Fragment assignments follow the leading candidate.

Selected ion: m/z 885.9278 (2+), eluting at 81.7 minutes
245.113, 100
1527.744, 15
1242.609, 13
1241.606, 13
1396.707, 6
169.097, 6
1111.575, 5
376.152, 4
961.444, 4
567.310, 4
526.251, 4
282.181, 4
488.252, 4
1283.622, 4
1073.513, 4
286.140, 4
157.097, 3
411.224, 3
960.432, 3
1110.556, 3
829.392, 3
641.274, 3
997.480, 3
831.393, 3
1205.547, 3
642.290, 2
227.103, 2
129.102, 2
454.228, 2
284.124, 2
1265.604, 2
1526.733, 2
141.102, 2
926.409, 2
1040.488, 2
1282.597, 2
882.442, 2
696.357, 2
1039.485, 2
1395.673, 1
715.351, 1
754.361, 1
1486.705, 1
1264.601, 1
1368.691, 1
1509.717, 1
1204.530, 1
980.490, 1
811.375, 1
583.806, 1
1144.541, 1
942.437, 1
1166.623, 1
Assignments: {"a2": 129.102, "PA-CO internal": 141.102, "b2": 157.097, "PA internal": 169.097, "y2-H2O": 227.103, "y2": 245.113, "PAL internal": 282.181, "GEP internal": 284.124, "b3": 286.140, "y3": 376.152, "EPAL internal": 411.224, "b5": 454.228, "KDLM internal": 488.252, "PALED internal": 526.251, "b6": 567.310, "PALEDD internal": 641.274, "b7": 696.357, "b8": 811.375, "b9": 926.409, "b10": 1039.485, "b10 M+1": 1040.488, "y10": 1204.530, "b12-H2O": 1264.601, "b12-NH3": 1265.604, "b12": 1282.597, "b13": 1395.673, "b14-NH3": 1509.717, "b14": 1526.733}
Sequence: VGEPALEDDLKDLMPE
Match confidence: 0.99
Mods: none | Calculated mass: 1769.8393 Da | Mass error: +1.0 ppm | Explained intensity: 64% | Backbone bonds with an ion: 11 of 15 | Protein: Dipeptidase (SMACR_06589, A0A8S8ZTT7) | Location: 484-499 | Termini: one end was not made by the enzyme

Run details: Taxon: Sordaria macrospora. The sample: strain: R19027 (wild type); genotype: wild type; genome: PRJNA391581; material: mycelium; time: 7 days; medium: BMM liquid medium; method: trypsin digestion, pH 8. The protein sample was treated with trypsin for digestion.